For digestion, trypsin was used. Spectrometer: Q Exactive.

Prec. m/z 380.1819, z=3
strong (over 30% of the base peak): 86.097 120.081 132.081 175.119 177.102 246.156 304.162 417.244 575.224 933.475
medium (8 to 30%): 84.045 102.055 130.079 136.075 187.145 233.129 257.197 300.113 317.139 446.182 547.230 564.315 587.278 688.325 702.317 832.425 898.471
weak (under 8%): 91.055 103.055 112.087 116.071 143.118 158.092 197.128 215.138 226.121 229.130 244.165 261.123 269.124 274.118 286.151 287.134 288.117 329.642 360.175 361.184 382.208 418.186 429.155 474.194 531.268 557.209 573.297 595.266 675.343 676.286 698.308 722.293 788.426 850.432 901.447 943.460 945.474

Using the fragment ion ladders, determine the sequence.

The precursor ion (m/z 380.1819, charge 3+) has a neutral mass of 1137.524 Da.

y ions, from the C-terminus, starting at water plus a proton (19.018):
y1 175.119: +156.101 = R
y2 304.162: +129.043 = E
y3 417.244: +113.082 = L/I
y4 564.315: +147.071 = F
From the final y ion to the full peptide (MH+): 574.22 = an open gap

In the b series, reading runs from the N-terminus and begins at a proton (1.007):
b2 317.139: +316.132 = possibly C(+57.02) + R (order not shown)
b3 446.182: +129.043 = E
b4 575.224: +129.042 = E
b5 722.293: +147.069 = F
Subtracting water and the last b ion from MH+: 398.23 = an open gap

Partial sequence: [316.132]EEFLER. L = Leu or Ile.

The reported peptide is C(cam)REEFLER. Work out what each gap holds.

316.132: C(cam)R, 316.132 by calculation
Peptide mass: 1137.524 Da (calculated).

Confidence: 0.99
Peaks accounted for: 84.045 [imm(E-18)] | 86.097 [imm(L/I)] | 102.055 [imm(E)] | 112.087 [imm(R-17)] | 120.081 [imm(F)] | 158.092 [y1-17] | 175.119 [y1] | 286.151 [y2-18] | 287.134 [y2-17] | 288.117 [b4^2] | 300.113 [b2-17] | 304.162 [y2] | 317.139 [b2] | 417.244 [y3] | 429.155 [b3-17] | 446.182 [b3] | 547.230 [a4] | 557.209 [b4-18] | 564.315 [y4] | 575.224 [b4] | 675.343 [y5-18] | 722.293 [b5]